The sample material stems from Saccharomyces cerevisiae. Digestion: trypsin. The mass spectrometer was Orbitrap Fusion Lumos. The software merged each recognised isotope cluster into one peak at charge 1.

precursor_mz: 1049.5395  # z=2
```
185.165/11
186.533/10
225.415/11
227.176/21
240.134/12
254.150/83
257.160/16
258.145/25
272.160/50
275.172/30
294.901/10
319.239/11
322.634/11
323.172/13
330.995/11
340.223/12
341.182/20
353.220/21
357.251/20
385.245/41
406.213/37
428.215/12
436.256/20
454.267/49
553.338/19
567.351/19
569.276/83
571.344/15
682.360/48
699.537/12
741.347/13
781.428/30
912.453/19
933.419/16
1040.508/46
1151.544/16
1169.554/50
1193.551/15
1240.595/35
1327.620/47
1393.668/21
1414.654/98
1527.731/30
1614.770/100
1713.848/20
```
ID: GTILVSLSSAEGSDVLYMQK (0.99)
Mods: none; Chemical formula: C91H152N22O32S; Calculated mass: 2097.0664 Da; Precursor error: -0.9 ppm; Bond coverage: 14 of 19; Protein: LSM complex subunit LSM7 (LSM7, P53905); Position in protein: 96-115; Stretches of unproven order: G1-I3, G12-D14, Q19-K20
Interpreted peaks: y15 (1614.77) | y13 (1414.65) | y4 (569.28) | b3-H2O (254.15) | y10 (1169.55) | b3 (272.16) | y5 (682.36) | y12 (1327.62) | y9 (1040.51) | b4 (385.25) | y3 (406.21) | y11 (1240.60) | y2 (275.17) | y6 (781.43) | y14 (1527.73) | y2-NH3 (258.15) | internal-IL (227.18) | y16 (1713.85) | a4 (357.25) | b6-H2O (553.34) | y2-H2O (257.16) | y10-H2O (1151.54) | b6 (571.34)